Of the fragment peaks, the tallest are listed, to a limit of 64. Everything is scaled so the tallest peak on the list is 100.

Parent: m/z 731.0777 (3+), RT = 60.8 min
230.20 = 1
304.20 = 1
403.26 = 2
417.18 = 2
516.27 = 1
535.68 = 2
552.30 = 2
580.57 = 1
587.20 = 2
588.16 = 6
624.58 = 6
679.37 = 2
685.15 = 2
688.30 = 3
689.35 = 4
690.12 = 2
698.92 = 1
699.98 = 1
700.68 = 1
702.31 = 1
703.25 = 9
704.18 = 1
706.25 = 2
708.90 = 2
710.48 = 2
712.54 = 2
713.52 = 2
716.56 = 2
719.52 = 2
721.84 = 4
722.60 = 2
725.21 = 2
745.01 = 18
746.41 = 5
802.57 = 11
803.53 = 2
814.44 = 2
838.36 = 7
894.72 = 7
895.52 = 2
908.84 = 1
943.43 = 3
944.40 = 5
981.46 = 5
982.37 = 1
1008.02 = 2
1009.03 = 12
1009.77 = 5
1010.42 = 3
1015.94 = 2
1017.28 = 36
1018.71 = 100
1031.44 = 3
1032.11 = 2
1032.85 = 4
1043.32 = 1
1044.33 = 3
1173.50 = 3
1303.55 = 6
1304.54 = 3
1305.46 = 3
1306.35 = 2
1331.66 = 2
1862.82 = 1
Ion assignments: [(587.20, "y5"), (814.44, "y7"), (943.43, "y8"), (688.30, "y9^2"), (745.01, "y10^2"), (802.57, "y11^2"), (588.16, "b3"), (703.25, "b4"), (689.35, "b7^2"), (746.41, "b8^2"), (838.36, "b10^2"), (944.40, "b12^2"), (1009.03, "b13^2"), (704.18, "b4 M+1")]
Proposed sequence: (tmtpro)-AN(-nh3)DDLK(tmtpro)ENIAIVER
Conf.: leaning, 70%

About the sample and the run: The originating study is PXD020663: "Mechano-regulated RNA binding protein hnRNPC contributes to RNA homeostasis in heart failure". The sample under study is from Homo sapiens. The peptides result from digestion with trypsin. Fragmentation by CID; spectra measured on Orbitrap Fusion Lumos. Low-resolution MS/MS; allow 0.5 m/z on fragment masses.